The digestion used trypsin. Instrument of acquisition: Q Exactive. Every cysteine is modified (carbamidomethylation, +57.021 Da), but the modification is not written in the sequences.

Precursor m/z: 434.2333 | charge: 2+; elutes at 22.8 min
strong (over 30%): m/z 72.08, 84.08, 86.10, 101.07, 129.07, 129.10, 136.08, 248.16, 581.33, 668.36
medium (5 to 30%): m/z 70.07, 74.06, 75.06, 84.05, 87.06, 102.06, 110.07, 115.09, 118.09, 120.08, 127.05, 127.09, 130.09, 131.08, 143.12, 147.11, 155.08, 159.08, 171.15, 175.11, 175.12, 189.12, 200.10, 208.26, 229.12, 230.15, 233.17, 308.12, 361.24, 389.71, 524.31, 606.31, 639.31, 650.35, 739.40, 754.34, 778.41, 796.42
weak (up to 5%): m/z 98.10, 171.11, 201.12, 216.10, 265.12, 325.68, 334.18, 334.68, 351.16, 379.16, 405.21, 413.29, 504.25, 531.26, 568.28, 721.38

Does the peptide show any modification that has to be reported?
No, nothing to report.

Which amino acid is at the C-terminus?
K, that is, lysine.

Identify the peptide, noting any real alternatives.
AGASGYLTK (confident)

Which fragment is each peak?
imm(T) 74.06; imm(K-NH3) 84.08; imm(L/I) 86.10; a2 101.07; b2 129.07; y1-H2O 129.10; y1-NH3 130.09; internal AS-CO 131.08; imm(Y) 136.08; y1 147.11; internal AS 159.08; b3 200.10; internal GAS 216.10; y2-H2O 230.15; y2 248.16; internal SGY 308.12; y6-H2O++ 325.68; internal GYL 334.18; y6++ 334.68; y3 361.24; internal ASGY 379.16; y8-H2O++ 389.71; y4 524.31; y5 581.33; y6-H2O 650.35; y6 668.36; y7 739.40; y8-H2O 778.41; y8 796.42

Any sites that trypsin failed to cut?
Missed cleavages: none.

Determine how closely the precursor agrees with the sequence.
Calc. m/z 434.2322, error +2.6 ppm.

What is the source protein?
LuxR family transcriptional regulator (WS90_32300, A0A103UN53, Burkholderia cepacia), residues 96 to 104; the same sequence is also encoded elsewhere (other genes: 7).